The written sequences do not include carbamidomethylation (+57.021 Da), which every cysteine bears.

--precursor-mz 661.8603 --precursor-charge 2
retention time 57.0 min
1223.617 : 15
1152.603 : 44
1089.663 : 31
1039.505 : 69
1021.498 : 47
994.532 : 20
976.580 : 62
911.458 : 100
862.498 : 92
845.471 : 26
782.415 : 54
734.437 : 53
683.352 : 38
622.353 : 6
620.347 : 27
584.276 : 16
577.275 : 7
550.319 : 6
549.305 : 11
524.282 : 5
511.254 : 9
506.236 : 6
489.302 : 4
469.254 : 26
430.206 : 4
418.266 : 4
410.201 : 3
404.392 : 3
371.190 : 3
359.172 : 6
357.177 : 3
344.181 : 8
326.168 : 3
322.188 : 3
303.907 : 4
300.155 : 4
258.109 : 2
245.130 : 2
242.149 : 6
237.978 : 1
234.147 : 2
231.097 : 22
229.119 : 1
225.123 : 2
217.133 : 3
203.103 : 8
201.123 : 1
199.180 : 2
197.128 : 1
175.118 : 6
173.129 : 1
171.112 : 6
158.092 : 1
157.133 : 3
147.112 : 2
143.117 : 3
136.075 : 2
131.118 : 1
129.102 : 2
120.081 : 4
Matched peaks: y1+ +R 175.118; y2+ +F 322.188; y3+ +F 469.254; y4+ +D 584.276; y5+ +V 683.352; y6+ +V 782.415; y7+ +E 911.458; y8+ +Q 1039.505; y9+ +L 1152.603; b2+ +VA 171.112; y1-NH3+ 158.092; y8-H2O+ 1021.498; y8-H2O++ 511.254; b6-H2O+ 622.353; a2+ 143.117; internal-EV-CO 201.123; internal-EV 229.119; internal-LQ 242.149; internal-QE 258.109; internal-QEV 357.177; internal-LQE 371.190; F immonium 120.081
Plausible peptides:
* VALQEVVDFFR	very strong
Formula: C62H95N15O17 | Monoisotopic mass: 1321.7030 Da | Matched intensity: 49% | Backbone bonds with an ion: 9 of 10 | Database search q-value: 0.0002 | From protein: ATPase AAA-type core domain-containing protein (PPAR00522_LOCUS9894, A0A7S0V029) | Protein positions: 119-129 | Residues whose order the peaks leave open: V1-A2

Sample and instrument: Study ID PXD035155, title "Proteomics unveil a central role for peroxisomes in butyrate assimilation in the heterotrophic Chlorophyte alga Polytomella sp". The sample analysed here came from Polytomella sp. SAG 198.80. Protein digestion was performed with trypsin. Tandem mass spectra were obtained on Q Exactive HF.